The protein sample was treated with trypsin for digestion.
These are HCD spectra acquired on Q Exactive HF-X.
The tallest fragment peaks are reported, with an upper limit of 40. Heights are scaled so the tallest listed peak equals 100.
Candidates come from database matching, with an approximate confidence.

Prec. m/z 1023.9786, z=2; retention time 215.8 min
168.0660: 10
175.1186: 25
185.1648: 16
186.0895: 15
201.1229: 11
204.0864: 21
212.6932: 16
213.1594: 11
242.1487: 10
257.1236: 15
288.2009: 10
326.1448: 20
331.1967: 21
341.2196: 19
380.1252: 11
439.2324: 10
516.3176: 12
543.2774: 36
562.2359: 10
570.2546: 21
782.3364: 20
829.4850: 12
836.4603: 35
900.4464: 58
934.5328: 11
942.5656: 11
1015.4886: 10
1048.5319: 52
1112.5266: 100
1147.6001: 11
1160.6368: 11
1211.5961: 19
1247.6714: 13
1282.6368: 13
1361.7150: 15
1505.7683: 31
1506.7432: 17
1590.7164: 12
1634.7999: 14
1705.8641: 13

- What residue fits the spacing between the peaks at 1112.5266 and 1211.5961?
  It works out to 99.0695, which fits valine (V) (residue mass 99.0684).

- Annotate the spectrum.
  331.20 = y3 +PSK | 543.28 = y5 +PD | 900.45 = y8 +PLM[+15.9949] | 1112.53 = y10 +PD | 1211.60 = y11 +V | 1282.64 = y12 +A | 1590.72 = y14 +C[+58.0055]F | 186.09 = b2 +AN | 257.12 = b3 +A | 1048.53 = y10-CH4SO | 1147.60 = y11-CH4SO | 326.14 = b4-H2O | 439.23 = b5-H2O | 201.12 = int(SI) | 380.13 = int(C[+58.0055]FA) | 570.25 = int(PDPLM[+15.9949])

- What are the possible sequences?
  * ANASIC[+58.0055]FAVPDPLM[+15.9949]PDPSK [99%]